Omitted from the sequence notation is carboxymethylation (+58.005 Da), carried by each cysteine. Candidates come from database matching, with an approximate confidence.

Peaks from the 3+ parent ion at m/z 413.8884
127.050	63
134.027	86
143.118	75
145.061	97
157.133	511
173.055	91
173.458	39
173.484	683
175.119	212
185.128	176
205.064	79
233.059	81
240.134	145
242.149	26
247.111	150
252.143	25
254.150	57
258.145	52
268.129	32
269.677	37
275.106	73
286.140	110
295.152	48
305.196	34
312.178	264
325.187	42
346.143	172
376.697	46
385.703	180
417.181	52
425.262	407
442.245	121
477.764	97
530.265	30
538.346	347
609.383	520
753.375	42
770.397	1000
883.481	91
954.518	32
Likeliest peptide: DGLALCALIHR (confidence 99%)
Modified residues: only the fixed ones | Chemical formula: C53H90N16O16S | Precursor mass error: -0.6 ppm | Intensity explained: 80% | Bond coverage: 9 of 10 | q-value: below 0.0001 | Order not fixed by the main ion series: D1-G2
Interpreted peaks:
145.061 a2
157.133 internal-LA-CO
173.055 b2
175.119 y1
185.128 internal-LA
205.064 internal-CA-CO
233.059 internal-CA
242.149 internal-GLA
247.111 internal-LC-CO
258.145 a3
268.129 b3-H2O
269.677 y4^2
275.106 internal-LC
286.140 b3
295.152 y2-NH3
305.196 y5^2
312.178 y2
346.143 internal-ALC
385.703 y6^2
417.181 internal-ALCA
425.262 y3
442.245 y7^2
477.764 y8^2
538.346 y4
609.383 y5
753.375 y6-NH3
770.397 y6
883.481 y7
954.518 y8

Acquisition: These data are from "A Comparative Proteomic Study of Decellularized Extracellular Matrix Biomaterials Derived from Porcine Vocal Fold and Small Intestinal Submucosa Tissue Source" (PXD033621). The sample was sourced from Sus scrofa. Sample conditions: material: vocal fold; treatment: decellularized. Digestion enzyme: trypsin. Instrument for these spectra: Orbitrap Fusion.